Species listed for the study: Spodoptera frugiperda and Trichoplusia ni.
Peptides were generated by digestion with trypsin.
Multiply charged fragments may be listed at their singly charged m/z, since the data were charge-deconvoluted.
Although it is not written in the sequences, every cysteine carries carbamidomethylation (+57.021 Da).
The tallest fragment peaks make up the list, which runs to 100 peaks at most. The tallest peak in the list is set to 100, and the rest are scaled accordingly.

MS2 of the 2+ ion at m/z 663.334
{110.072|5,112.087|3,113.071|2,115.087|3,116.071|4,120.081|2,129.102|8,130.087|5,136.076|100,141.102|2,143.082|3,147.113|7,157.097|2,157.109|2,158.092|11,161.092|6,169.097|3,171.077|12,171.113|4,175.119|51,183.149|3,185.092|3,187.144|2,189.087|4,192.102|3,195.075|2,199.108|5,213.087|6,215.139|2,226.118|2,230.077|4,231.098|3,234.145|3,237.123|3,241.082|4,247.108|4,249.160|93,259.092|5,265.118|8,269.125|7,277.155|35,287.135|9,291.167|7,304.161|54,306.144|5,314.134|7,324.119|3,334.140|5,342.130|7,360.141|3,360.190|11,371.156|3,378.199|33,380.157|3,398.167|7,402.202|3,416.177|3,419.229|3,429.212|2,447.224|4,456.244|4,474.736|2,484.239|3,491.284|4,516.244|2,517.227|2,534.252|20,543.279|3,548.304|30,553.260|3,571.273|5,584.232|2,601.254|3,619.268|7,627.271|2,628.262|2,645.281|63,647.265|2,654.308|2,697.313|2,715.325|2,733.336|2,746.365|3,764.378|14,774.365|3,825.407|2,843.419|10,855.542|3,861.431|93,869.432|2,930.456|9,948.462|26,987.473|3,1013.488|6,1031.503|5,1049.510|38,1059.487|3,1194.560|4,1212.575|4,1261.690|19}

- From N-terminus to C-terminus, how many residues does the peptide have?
  Residue count: 13.

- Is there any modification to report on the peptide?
  None.

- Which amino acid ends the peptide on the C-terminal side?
  Lysine, K.

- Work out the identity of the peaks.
  147.113 is y1+ +K, 234.145 is y2+ +S, 291.167 is y3+ +G, 491.284 is y5+ +LS, 548.304 is y6+ +G, 764.378 is y8+ +TD, 861.431 is y9+ +P, 474.736 is y10++ +S, 1049.510 is y11+ +T, 1212.575 is y12+ +Y, 277.155 is b2+ +LY, 378.199 is b3+ +T, 948.462 is b9+, 129.102 is y1-H2O+, 130.087 is y1-NH3+, 746.365 is y8-H2O+, 843.419 is y9-H2O+, 1031.503 is y11-H2O+, 1194.560 is y12-H2O+, 360.190 is b3-H2O+, 447.224 is b4-H2O+, 930.456 is b9-H2O+, 249.160 is a2+, 157.097 is internal SP-CO, 161.092 is internal TS-CO, 171.077 is internal TS-H2O, 171.113 is internal GL, 185.092 is internal SP, 189.087 is internal TS, 199.108 is internal PT, 237.123 is internal YT-CO, 247.108 is internal YT-H2O, 265.118 is internal YT, 314.134 is internal PTD, 371.156 is internal PTDG, 484.239 is internal PTDGL, 571.273 is internal PTDGLS, 136.076 is imm. Y

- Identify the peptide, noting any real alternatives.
  LYTSPTDGLSGSK, secure

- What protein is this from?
  Calcium-transporting ATPase (LOC113498289, A0A7E5W0D9, Trichoplusia ni), residues 46 to 58.

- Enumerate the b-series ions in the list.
  b2, b3 and b9.

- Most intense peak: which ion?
  mz=136.076; ion=imm. Y; description=the immonium ion of tyrosine